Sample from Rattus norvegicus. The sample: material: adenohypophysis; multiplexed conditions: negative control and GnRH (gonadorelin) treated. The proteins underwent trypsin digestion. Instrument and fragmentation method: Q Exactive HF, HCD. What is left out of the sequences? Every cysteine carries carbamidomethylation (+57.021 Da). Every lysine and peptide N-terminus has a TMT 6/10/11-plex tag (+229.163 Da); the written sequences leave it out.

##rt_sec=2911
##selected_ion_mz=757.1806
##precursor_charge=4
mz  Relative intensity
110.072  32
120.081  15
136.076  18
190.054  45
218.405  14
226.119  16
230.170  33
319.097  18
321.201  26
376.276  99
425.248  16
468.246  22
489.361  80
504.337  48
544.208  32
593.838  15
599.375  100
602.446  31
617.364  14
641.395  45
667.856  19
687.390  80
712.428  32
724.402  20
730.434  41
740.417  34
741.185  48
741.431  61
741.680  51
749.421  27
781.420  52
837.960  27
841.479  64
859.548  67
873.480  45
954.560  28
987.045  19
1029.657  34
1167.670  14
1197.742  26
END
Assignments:
- 376.276: y1 +K
- 504.337: y2 +Q
- 641.395: y3 +H
- 321.201: y3^2
- 712.428: y4 +A
- 841.479: y5 +E
- 954.560: y6 +I
- 1167.670: y8 +NV
- 425.248: b3^2 +M[Oxidation]KD
- 667.856: b7^2
- 724.402: b8^2 +L
- 781.420: b9^2 +N
- 837.960: b10^2 +I
- 873.480: b11^2 +A
- 987.045: b13^2 +IN
- 741.185: precursor-CH4SO^4
- 110.072: imm(H)
- 230.170: intact tag
- 741.431: precursor-CH4SO^4+i
- 741.680: precursor-CH4SO^4+2i
Possible peptides:
  M[Oxidation]KDLEENLNIAINVIEAHQK [very high]
PTMs: oxidation on M1
Calculated mass: 3024.6886 Da
Mass error: +1.5 ppm
Matched intensity: 52%
Protein: Ataxin-10 (Atxn10, Q9ER24)
Protein positions: 190-209